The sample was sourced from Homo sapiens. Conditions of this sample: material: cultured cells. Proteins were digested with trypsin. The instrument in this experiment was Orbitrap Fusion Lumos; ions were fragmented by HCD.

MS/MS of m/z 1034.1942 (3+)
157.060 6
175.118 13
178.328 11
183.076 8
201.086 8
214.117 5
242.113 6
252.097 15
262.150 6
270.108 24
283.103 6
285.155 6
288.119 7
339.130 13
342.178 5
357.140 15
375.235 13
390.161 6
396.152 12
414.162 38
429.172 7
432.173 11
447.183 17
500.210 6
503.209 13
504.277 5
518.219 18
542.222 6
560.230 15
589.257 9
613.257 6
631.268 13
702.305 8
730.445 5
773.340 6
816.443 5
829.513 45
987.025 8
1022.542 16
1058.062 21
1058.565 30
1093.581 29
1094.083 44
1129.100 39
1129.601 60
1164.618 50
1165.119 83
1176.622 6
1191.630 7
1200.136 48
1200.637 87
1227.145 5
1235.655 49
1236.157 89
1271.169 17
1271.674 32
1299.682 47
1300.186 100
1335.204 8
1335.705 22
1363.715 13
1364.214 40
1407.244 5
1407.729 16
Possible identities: {"(ac)-ASSSGAGAAAAAAAANLNAVRETMDVLLEISR": "99%"}
Mods: acetylation on the N-terminus
Elemental formula: C128H218N40O47S
Calculated mass: 3099.5619 Da
Precursor error: -0.4 ppm
Source protein: Mitotic-spindle organizing protein 1 (MZT1, Q08AG7)
Organism: Homo sapiens
Precursor neutral mass: 3099.561 Da
Residues whose order the peaks leave open: A1-S2, N16-N18, A19-E22, T23-D25
Matched peaks:
157.060 6 ?
175.118 13 y(1)
178.328 11 ?
183.076 8 b(2)-H2O
201.086 8 b(2)
214.117 5 int. AAA
242.113 6 ?
252.097 15 ?
262.150 6 y(2)
270.108 24 b(3)-H2O
283.103 6 ?
285.155 6 int. NAV
288.119 7 b(3)
339.130 13 ?
342.178 5 int. NLN
357.140 15 b(4)-H2O
375.235 13 y(3)
390.161 6 ?
396.152 12 ?
414.162 38 b(5)-H2O
429.172 7 ?
432.173 11 b(5)
447.183 17 ?
500.210 6 ?
503.209 13 b(6)
504.277 5 y(4)
518.219 18 ?
542.222 6 b(7)-H2O
560.230 15 b(7)
589.257 9 ?
613.257 6 b(8)-H2O
631.268 13 b(8)
702.305 8 b(9)
730.445 5 y(6)
773.340 6 b(10)
816.443 5 y(14)++
829.513 45 y(7)
987.025 8 y(17)++
1022.542 16 y(18)++
1058.062 21 y(19)++
1058.565 30 y(19)++ M+1
1093.581 29 y(20)++
1094.083 44 y(20)++ M+1
1129.100 39 y(21)++
1129.601 60 y(21)++ M+1
1164.618 50 y(22)++
1165.119 83 y(22)++ M+1
1176.622 6 y(10)
1191.630 7 y(23)-NH3++
1200.136 48 y(23)++
1200.637 87 y(23)++ M+1
1227.145 5 y(24)-NH3++
1235.655 49 y(24)++
1236.157 89 y(24)++ M+1
1271.169 17 y(25)++
1271.674 32 y(25)++ M+1
1299.682 47 y(26)++
1300.186 100 y(26)++ M+1
1335.204 8 y(27)++
1335.705 22 y(27)++ M+1
1363.715 13 y(28)++
1364.214 40 y(28)++ M+1
1407.244 5 ?
1407.729 16 ?